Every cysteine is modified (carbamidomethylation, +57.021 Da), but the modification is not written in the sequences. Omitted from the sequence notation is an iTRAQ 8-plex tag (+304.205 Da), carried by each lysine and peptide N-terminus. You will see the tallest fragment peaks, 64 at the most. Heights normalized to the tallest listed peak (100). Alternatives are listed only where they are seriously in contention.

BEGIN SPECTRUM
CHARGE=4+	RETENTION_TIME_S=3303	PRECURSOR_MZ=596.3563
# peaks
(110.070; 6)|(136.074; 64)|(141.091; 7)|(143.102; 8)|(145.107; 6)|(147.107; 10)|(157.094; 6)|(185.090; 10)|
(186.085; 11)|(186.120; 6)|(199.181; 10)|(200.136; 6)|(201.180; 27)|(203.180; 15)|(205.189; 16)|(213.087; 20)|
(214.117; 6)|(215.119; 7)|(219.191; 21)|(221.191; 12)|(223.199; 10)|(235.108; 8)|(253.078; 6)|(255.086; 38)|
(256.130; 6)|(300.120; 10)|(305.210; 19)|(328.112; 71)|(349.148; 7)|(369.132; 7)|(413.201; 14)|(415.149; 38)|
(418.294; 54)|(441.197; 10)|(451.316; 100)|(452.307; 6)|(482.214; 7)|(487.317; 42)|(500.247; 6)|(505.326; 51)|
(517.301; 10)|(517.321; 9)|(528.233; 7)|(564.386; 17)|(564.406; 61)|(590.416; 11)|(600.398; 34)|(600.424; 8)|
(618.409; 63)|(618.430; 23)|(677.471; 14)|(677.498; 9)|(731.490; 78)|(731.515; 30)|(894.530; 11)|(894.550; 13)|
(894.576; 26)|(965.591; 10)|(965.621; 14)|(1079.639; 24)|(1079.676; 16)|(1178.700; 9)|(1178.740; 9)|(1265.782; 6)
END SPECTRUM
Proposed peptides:
* ISLLYANVSPDDILLK (0.99)
Mods: only the fixed ones
Calculated mass: 2381.4031 Da
Explained intensity: 61%
Backbone bonds with an ion: 10 of 15
Protein's organism: Arachis hypogaea
Measured neutral mass: 2381.396 Da
Residues whose order the peaks leave open: S9-L14
Annotation: 136.07 (imm Y), 157.09 (internal-SP-CO), 185.09 (internal-SP), 186.09 (internal-AN), 213.09 (internal-PD), 214.12 (internal-NV), 235.11 (internal-YA), 300.12 (internal-SPD), 305.21 (cleaved tag), 328.11 (internal-PDD), 349.15 (internal-YAN), 418.29 (b_1), 441.20 (internal-PDDI), 451.32 (y_1), 487.32 (b_2-H2O), 505.33 (b_2), 564.41 (y_2), 590.42 (a_3), 600.40 (b_3-H2O), 618.41 (b_3), 731.49 (b_4), 894.55 (b_5), 965.59 (b_6), 1079.64 (b_7), 1178.70 (b_8)

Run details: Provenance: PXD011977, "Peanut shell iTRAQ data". The sample under study is from Arachis hypogaea. Digestion enzyme: trypsin. Instrument = TripleTOF 5600.